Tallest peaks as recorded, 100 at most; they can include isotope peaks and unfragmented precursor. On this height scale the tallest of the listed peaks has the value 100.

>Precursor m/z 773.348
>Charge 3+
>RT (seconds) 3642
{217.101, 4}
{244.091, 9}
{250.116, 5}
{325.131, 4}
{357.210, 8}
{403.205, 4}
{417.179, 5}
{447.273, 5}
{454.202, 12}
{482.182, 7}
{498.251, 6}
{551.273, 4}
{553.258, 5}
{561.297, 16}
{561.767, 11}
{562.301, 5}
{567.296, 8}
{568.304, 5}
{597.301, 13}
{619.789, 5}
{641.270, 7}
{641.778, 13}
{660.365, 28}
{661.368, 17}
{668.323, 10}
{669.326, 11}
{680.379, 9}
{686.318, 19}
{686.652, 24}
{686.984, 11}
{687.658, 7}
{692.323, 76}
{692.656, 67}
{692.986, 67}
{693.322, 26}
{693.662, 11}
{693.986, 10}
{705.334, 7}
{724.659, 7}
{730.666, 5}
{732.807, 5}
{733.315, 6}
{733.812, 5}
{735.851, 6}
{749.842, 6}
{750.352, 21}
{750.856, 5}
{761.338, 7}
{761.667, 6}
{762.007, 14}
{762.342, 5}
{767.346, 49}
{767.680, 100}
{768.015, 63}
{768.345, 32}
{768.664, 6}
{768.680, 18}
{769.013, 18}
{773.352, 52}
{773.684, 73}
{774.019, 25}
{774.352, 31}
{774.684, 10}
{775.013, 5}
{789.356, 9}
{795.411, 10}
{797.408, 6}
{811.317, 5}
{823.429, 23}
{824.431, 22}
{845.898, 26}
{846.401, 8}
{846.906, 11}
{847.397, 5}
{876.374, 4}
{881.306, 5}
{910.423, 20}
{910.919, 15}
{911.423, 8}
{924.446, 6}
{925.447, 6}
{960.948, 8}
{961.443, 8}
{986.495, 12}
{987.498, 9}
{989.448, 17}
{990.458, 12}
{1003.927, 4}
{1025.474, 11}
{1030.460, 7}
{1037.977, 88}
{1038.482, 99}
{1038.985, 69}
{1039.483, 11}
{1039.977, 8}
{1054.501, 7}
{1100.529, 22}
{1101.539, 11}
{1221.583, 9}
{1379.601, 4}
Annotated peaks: b2 at 244.091 | y3 at 454.202 | b5-NH3 at 482.182 | internal-PGTEL at 498.251 | y4 at 567.296 | y4 M+1 at 568.304 | y5 at 680.379 | y17+++ at 692.323 | y17+++ M+1 at 692.656 | y17+++ M+2 at 692.986 | y17+++ M+3 at 693.322 | y18+++ at 730.666 | y11++ at 732.807 | y11++ M+1 at 733.315 | y11++ M+2 at 733.812 | precursor-H2O+++ at 767.346 | precursor-NH3+++ at 767.680 | precursor-NH3+++ M+1 at 768.015 | precursor-NH3+++ M+2 at 768.345 | precursor-NH3+++ M+3 at 768.680 | precursor+++ at 773.352 | precursor+++ M+1 at 773.684 | precursor+++ M+2 at 774.019 | precursor+++ M+3 at 774.352 | y12++ at 789.356 | y6 at 795.411 | b14-NH3++ at 811.317 | y13++ at 845.898 | y13++ M+1 at 846.401 | y13++ M+2 at 846.906 | b15++ at 876.374 | y14++ at 910.423 | y14++ M+1 at 910.919 | y14++ M+2 at 911.423 | y7 at 924.446 | y7 M+1 at 925.447 | y15++ at 960.948 | y15++ M+1 at 961.443 | y16++ at 989.448 | b17-H2O++ at 1003.927 | y17++ at 1037.977 | y17++ M+1 at 1038.482 | y17++ M+2 at 1038.985 | y17++ M+3 at 1039.483
Best hit: QDPGTELLHC(+57.02)ENEDLIC(+57.02)FK
Chance of being right: 99%
Not ruled out: none
Modified residues: carbamidomethylation on C10 and carbamidomethylation on C17
Formula: C98H152N26O35S2
Monoisotopic mass: 2317.0355 Da
Intensity explained: 68%
Bond coverage: 13 of 18
Protein: Adenosine 5'-monophosphoramidase HINT3 (HINT3, Q9NQE9)
Order not shown by the fragments: H9-N12, C17-K19

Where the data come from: Sample origin: Homo sapiens. Sample details: material: esophagogastric junction tissue. The digest was prepared with trypsin. Acquired on autoflex.